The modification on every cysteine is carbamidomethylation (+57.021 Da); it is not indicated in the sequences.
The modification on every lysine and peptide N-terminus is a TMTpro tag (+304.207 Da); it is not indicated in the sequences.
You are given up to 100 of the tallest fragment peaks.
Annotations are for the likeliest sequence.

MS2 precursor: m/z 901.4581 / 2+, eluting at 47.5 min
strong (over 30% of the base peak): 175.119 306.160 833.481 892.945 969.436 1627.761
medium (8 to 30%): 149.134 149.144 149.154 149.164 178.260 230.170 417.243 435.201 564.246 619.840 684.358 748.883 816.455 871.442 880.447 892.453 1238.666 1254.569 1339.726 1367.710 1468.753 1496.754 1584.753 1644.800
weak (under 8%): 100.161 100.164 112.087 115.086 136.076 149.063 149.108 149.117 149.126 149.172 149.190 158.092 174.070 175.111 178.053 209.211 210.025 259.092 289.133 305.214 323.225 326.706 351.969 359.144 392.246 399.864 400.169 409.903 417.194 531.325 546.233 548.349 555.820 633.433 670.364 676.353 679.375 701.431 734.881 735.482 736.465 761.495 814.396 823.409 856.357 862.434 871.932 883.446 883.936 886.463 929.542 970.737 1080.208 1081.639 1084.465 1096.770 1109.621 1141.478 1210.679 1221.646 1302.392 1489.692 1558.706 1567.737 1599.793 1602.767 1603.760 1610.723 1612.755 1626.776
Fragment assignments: 175.12 [y1] | 306.16 [y2] | 435.20 [y3] | 564.25 [y4] | 856.36 [y6] | 969.44 [y7] | 1084.47 [y8] | 1141.48 [y9] | 1254.57 [y10] | 392.25 [b1] | 548.35 [b2] | 833.48 [b5] | 1109.62 [b7] | 1238.67 [b8] | 619.84 [b8^2] | 1367.71 [b9] | 684.36 [b9^2] | 1496.75 [b10] | 748.88 [b10^2] | 814.40 [b11^2] | 158.09 [y1-17] | 289.13 [y2-17] | 417.19 [y3-18] | 546.23 [y4-18] | 531.33 [b2-17] | 701.43 [b4-17] | 816.46 [b5-17] | 929.54 [b6-17] | 1221.65 [b8-17] | 633.43 [a3] | 1081.64 [a7] | 1210.68 [a8] | 1339.73 [a9] | 1468.75 [a10] | 892.45 [precursor-18^2] | 892.95 [precursor-17^2] | 259.09 [internal-EE] | 112.09 [imm. R-17] | 136.08 [imm. Y] | 305.21 [cleaved tag]
Peptide call: SRLGDLYEEEMR
Confidence: 0.99
Modified residues: only the fixed ones
Molecular formula: C70[13C]7H125N19[15N]2O26S
Calculated monoisotopic mass: 1800.9001 Da
Intensity explained: 62%
Cleavages seen: 11 of 11
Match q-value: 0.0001
Protein: Vimentin (Vim, P20152)
Protein positions: 144-155
Neutral mass: 1800.902 Da

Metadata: This one is from Mus musculus. Sample conditions: material: heart. Peptides were generated by digestion with trypsin. Instrument: Orbitrap Fusion Lumos (fragmentation by HCD).